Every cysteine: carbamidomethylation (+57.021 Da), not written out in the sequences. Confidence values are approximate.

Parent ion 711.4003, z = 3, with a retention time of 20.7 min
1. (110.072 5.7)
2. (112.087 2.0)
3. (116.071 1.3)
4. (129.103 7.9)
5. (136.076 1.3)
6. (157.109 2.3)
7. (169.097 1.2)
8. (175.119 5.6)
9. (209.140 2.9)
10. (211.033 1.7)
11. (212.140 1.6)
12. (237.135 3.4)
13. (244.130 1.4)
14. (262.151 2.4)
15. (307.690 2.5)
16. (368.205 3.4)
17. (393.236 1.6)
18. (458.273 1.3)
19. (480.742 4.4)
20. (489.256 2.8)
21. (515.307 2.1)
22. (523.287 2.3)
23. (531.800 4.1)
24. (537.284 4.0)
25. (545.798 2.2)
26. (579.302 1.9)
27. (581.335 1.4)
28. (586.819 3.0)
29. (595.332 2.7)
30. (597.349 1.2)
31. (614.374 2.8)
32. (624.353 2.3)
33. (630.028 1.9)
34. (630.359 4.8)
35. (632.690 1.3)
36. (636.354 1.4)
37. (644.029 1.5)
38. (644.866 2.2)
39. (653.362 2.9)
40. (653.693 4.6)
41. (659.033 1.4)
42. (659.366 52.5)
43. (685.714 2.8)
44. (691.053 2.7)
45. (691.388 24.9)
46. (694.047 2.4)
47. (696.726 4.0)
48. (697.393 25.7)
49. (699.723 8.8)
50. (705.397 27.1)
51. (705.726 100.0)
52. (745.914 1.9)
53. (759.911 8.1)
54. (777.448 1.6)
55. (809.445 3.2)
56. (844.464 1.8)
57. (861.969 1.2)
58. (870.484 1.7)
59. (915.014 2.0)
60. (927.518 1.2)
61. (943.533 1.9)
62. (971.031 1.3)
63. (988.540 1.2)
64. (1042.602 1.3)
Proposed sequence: HVRGERQNIVVTEVPRSR
Match confidence: secure, 99%
Not ruled out: none in contention
Error: +3.2 ppm
Cleavages seen: 12 of 17
Peptide ends: one end was not made by the enzyme
Ion assignments: 175.119 -> y1; 262.151 -> y2; 515.307 -> y4; 614.374 -> y5; 307.690 -> y5++; 844.464 -> y7; 943.533 -> y8; 1042.602 -> y9; 777.448 -> y13++; 870.484 -> y15++; 632.690 -> y16+++; 237.135 -> b2; 393.236 -> b3; 579.302 -> b5; 368.205 -> b6++; 489.256 -> b8++; 545.798 -> b9++; 595.332 -> b10++; 644.866 -> b11++; 759.911 -> b13++; 809.445 -> b14++; 157.109 -> y1-H2O; 597.349 -> y5-NH3; 861.969 -> y15-NH3++; 480.742 -> b8-NH3++; 537.284 -> b9-NH3++; 586.819 -> b10-NH3++; 636.354 -> b11-NH3++; 927.518 -> b16-NH3++; 971.031 -> b17-NH3++; 209.140 -> a2; 705.397 -> p-H2O+++; 705.726 -> p-NH3+++; 110.072 -> imm. H; 112.087 -> imm. R-NH3

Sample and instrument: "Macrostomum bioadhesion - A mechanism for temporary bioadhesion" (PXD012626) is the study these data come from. The biological source of the sample is Macrostomum lignano. Conditions of this sample: strain: DV1; material: tail tissue; extract: deglycosylated. Digestion was done with Lys-N. The instrument was Q Exactive, and the fragmentation method was HCD.